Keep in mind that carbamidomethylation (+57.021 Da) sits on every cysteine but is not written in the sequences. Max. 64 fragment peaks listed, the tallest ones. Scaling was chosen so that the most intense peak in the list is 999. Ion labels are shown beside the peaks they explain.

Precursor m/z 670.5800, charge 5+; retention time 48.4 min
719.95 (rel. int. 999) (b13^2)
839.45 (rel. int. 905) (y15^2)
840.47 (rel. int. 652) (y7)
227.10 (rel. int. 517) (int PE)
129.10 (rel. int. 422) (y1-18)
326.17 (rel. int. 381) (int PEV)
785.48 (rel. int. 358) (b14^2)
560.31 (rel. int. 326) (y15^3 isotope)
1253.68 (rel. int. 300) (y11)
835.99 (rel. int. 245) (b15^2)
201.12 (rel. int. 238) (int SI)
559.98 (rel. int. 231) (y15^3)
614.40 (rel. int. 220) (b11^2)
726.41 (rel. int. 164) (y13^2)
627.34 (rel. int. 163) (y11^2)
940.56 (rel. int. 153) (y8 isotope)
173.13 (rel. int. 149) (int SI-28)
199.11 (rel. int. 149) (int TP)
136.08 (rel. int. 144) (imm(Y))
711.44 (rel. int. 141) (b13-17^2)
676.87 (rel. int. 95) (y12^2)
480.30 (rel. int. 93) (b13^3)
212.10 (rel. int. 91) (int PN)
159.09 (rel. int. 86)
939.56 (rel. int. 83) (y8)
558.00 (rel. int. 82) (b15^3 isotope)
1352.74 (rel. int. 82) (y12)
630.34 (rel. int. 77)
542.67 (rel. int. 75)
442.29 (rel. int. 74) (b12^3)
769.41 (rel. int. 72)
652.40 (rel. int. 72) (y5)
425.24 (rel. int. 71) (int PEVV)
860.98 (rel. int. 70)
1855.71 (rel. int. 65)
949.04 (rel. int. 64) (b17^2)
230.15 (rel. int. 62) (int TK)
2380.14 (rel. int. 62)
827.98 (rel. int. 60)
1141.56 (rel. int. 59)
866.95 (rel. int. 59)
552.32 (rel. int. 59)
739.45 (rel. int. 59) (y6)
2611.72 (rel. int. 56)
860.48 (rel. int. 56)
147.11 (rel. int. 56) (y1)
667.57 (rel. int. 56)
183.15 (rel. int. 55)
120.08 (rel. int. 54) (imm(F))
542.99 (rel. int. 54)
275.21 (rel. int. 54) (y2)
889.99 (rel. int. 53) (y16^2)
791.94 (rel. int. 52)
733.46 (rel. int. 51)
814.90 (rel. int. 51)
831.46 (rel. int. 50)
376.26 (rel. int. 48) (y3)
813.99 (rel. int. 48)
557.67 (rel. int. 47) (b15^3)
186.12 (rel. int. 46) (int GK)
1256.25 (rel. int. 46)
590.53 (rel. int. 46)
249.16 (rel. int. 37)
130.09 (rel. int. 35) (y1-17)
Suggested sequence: KVVGKFSIRLVPNMTPEVVGEQVTSYLTKK picked at isotope +1
Probability: 90%
Competing matches: none found
Chemical formula: C152H255N39O43S | Monoisotopic mass: 3346.8687 Da | Matched intensity: 85% | Source protein: Cytosolic non-specific dipeptidase (CNDP2, Q96KP4) | Residues: 335-364 | Species: Homo sapiens | Order not fixed by the main ion series: K1-V11, P16-E17, G20-Q22, Y26-L27

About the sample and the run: The sample material stems from Homo sapiens. Proteins were cut into peptides with trypsin. Fragmentation = HCD.